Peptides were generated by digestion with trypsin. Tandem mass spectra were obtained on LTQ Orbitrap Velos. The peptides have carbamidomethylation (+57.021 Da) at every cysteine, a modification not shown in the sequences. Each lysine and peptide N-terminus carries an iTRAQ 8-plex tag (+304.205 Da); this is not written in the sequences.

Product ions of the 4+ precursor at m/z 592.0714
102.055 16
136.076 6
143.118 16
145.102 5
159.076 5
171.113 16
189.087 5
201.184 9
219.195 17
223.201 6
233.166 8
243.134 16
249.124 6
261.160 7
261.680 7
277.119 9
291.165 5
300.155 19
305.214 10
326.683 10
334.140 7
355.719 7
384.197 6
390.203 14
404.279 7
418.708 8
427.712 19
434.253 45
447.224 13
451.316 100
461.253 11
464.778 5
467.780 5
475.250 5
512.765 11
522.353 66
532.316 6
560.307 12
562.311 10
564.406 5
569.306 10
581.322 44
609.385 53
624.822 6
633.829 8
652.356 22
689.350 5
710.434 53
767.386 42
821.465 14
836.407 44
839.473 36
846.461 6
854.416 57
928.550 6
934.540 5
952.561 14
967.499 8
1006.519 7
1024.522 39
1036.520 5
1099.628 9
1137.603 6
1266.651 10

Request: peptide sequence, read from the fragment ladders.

Neutral mass 2364.256 Da (precursor m/z 592.0714, 4+).

y ions in order from the C-terminus, measured from water plus a proton (19.018):
y1 451.316: +432.298 = K(+304.21)
y2 522.353: +71.037 = A
y3 609.385: +87.032 = S
y4 710.434: +101.049 = T
y5 839.473: +129.039 = E
y6 952.561: +113.088 = L/I
y7 1099.628: +147.067 = F
Last y -> MH+ (whole peptide): 1265.64 = an unresolved gap

b series read N-terminus first; origin at a proton (1.007):
b1 434.253: +433.246 = E with the terminal +304.21
b2 581.322: +147.069 = F
b3 652.356: +71.034 = A
b4 767.386: +115.030 = D
b5 854.416: +87.030 = S
b6 967.499: +113.083 = L/I
b7 1024.522: +57.023 = G
b8 1137.603: +113.081 = L/I
b9 1266.651: +129.048 = E

The peptide EFADSLGIEFLETSAK is the match, with a theoretical mass of 2364.267 Da. Telling L from I takes more than these masses.

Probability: 99%
Assigned peaks: 451.316 (y1) | 522.353 (y2) | 854.416 (b5) | 710.434 (y4) | 609.385 (y3) | 434.253 (b1) | 581.322 (b2) | 836.407 (b5-H2O) | 767.386 (b4) | 1024.522 (b7) | 839.473 (y5) | 652.356 (b3) | 300.155 (GIE internal) | 143.118 (LG-CO internal) | 243.134 (IE internal) | 171.113 (LG internal) | 102.055 (imm(E)) | 952.561 (y6) | 390.203 (IEF internal) | 821.465 (y5-H2O) | 447.224 (GIEF internal) | 1266.651 (b9) | 305.214 (intact tag) | 1099.628 (y7) | 277.119 (EF internal) | 233.166 (FL-CO internal) | 967.499 (b6) | 261.680 (y2²⁺) | 355.719 (y4²⁺) | 334.140 (FAD internal) | 1006.519 (b7-H2O) | 261.160 (FL internal) | 1137.603 (b8) | 249.124 (EF-CO internal) | 467.780 (y6-H2O²⁺) | 159.076 (SA internal) | 934.540 (y6-H2O) | 189.087 (TS internal)